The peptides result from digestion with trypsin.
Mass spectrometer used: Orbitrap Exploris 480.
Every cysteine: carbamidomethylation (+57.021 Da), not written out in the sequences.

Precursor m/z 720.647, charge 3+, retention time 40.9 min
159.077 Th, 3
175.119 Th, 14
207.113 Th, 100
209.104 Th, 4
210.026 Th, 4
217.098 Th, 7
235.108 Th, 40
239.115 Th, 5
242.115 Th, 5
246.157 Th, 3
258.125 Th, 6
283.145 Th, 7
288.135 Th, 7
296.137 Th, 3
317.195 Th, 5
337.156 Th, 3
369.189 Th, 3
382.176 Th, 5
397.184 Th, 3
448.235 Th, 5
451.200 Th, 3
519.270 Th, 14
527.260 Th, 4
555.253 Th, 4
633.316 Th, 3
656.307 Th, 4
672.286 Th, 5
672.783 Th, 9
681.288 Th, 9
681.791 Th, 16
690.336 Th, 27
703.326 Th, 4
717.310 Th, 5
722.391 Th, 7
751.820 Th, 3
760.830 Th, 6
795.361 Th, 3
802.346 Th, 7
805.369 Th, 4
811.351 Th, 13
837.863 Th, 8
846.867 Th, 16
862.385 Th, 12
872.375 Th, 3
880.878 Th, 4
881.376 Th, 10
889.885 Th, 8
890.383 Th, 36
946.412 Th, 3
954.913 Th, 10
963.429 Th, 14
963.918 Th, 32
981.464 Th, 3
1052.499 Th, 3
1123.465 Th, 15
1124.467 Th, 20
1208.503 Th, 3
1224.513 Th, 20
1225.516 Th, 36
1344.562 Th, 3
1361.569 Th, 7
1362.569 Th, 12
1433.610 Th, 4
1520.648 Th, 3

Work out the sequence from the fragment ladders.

Neutral mass 2158.919 Da (precursor m/z 720.647, 3+).

The y ions, taken from the C-terminus, build up from water plus a proton (19.018):
y1 175.119: +156.101 = R
y2 246.157: +71.038 = A
y3 317.195: +71.038 = A
y4 448.235: +131.040 = M
y5 519.270: +71.035 = A
y6 633.316: +114.046 = N
y7 690.336: +57.020 = G
y8 805.369: +115.033 = D
y9 862.385: +57.016 = G
y10 963.429: +101.044 = T
y11 1123.465: +160.036 = C(+57.02)
y12 1224.513: +101.048 = T
y13 1361.569: +137.056 = H
Between the last y ion and the whole peptide (MH+): 798.36 = a stretch of undetermined residues

b series, N-terminal end first, starting from the mass of a proton (1.007):
b2 235.108: +234.101 = perhaps A + Y, or F + S, or H + P (order unknown)
b3 382.176: +147.068 = F

Joining the ladders at b 382.176 and y 1361.569: 417.19 = a stretch of undetermined residues

Reading, N- to C-terminus: [234.101 Da]F[417.19 Da]HTCTGDGNAMAAR (unresolved stretches are given as masses).

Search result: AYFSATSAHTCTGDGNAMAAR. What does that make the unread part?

234.101: AY, 234.100 by calculation
417.19: SATSA, 417.186 by calculation
Its calculated mass is 2158.916 Da, and the precursor gives 2158.919.

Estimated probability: 0.99
Peak identities: internal-SA (159.077), y1 (175.119), a2 (207.113), internal-AH (209.104), b2-18 (217.098), b2 (235.108), internal-HT (239.115), y2 (246.157), internal-SAH (296.137), y3 (317.195), y7-17^2 (337.156), b3 (382.176), internal-TSAH (397.184), y4 (448.235), b4-18 (451.200), y5 (519.270), y6 (633.316), y13-18^2 (672.286), y13-18^2+i (672.783), y13^2 (681.288), y7 (690.336), y8 (805.369), y9 (862.385), y18-18^2 (880.878), y18-17^2 (881.376), y18^2 (889.885), y10-17 (946.412), y19-17^2 (954.913), y10 (963.429), y11 (1123.465), y11+i (1124.467), y12 (1224.513), y13 (1361.569), y13+i (1362.569)